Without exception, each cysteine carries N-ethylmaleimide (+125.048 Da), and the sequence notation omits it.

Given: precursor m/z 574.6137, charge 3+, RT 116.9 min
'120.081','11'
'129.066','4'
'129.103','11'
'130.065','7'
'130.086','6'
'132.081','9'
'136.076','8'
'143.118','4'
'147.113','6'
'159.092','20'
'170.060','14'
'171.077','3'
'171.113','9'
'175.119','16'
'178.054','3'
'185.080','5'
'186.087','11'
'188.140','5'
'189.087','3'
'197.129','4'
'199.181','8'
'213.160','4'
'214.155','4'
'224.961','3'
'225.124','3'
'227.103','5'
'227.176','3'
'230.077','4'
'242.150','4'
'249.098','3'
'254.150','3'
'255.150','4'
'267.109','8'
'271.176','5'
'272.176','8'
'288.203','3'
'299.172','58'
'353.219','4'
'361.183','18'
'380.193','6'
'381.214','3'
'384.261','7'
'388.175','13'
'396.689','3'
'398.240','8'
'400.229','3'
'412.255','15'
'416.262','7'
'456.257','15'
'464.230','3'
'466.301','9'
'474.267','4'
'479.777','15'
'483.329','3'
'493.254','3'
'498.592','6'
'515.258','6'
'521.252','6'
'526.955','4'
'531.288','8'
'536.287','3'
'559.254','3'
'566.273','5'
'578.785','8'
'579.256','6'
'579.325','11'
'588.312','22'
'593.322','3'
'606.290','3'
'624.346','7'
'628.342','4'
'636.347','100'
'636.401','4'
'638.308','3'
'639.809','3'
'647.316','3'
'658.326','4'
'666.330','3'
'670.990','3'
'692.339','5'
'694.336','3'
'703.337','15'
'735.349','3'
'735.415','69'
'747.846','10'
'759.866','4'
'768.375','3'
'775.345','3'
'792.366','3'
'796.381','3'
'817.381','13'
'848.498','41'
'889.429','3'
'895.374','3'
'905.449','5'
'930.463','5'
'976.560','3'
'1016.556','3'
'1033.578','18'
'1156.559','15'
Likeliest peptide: WLQ(deam)HPEINDGGLGER
Assignment confidence: secure, 98%
Modified residues: deamidation on Q3
Error: +1.4 ppm
Share of listed intensity explained: 26%
Bonds covered: 11 of 14
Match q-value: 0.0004
Species: Drosophila melanogaster
Residues whose order the peaks leave open: L2-Q3, P5-E6, G13-E14
Assignments:
159.09 → immonium W
175.12 → y1
230.08 → int DGG
272.18 → a2
361.18 → y3
380.19 → int LQ(deam)H
388.18 → b6-17^2+
396.69 → b6^2+
456.26 → y4-18
474.27 → y4
521.25 → y10-18^2+
531.29 → y5
559.25 → b9-17^2+
566.27 → b4
578.79 → y11^2+
588.31 → y6
638.31 → y12-18^2+
647.32 → y12^2+
703.34 → y7
759.87 → y14-17^2+
768.38 → y14^2+
775.35 → b6-17
792.37 → b6
817.38 → y8
905.45 → b7
930.46 → y9
1156.56 → y11

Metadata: In terms of species, the sample is from Drosophila melanogaster. Sample conditions: strain: S2R+; material: cells; genotype: control knockdown (lacZ dsRNA). Proteolytic enzyme: trypsin. MS instrument: Q Exactive Plus | fragmentation: HCD.